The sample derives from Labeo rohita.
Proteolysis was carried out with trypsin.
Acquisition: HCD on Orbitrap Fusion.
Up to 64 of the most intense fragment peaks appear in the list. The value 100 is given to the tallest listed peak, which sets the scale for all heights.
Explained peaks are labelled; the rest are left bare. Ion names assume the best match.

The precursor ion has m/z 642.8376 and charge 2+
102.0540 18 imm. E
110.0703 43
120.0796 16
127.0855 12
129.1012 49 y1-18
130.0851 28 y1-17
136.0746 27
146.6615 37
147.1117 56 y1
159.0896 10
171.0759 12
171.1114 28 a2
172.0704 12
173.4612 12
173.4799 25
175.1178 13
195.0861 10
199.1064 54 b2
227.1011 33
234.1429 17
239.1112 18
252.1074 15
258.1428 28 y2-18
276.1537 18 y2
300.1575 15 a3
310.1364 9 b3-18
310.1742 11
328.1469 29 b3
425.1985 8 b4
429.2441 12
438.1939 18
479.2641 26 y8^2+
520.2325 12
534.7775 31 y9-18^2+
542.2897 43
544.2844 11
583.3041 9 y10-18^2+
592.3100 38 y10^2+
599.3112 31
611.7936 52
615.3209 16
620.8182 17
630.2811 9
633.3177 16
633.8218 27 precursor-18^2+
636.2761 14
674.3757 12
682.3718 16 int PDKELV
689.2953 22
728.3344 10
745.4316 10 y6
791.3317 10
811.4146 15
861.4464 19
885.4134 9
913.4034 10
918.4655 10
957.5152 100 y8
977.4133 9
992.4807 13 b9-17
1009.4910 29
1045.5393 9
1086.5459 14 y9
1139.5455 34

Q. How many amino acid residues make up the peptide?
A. 11 residues long.

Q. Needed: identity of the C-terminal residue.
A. Residue: lysine (K).

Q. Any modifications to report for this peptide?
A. No, there is none to report.

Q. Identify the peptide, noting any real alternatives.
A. TPEPDKELVEK
How sure: 0.99
Next best: none in contention

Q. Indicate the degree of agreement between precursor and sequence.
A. Theoretical m/z 642.8377; mass error -0.2 ppm.